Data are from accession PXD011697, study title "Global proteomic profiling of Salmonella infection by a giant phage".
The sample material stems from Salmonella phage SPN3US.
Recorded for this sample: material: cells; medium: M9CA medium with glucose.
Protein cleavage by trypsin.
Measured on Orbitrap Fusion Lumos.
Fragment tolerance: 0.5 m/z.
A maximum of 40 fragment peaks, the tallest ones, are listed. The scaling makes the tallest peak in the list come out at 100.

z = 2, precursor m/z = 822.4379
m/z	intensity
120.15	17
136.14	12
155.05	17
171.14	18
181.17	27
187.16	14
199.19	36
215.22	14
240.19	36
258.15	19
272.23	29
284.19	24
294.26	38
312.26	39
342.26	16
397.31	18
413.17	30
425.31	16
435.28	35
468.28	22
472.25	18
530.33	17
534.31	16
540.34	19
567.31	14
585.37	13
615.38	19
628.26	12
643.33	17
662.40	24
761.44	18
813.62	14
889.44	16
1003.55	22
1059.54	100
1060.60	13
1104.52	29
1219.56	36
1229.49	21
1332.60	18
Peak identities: 1059.54 y(10) | 530.33 y(10)++ | 258.15 b(3) | 472.25 b(5) | 585.37 b(6) | 761.44 y(7)-NH3 | 240.19 b(3)-H2O | 567.31 b(6)-H2O | 813.62 parent-H2O++ | 1060.60 y(10) 13C
Possible identities:
* GTVVDIPALC[Carbamidomethyl]DALATK: 60%
* another sequence or form: 40%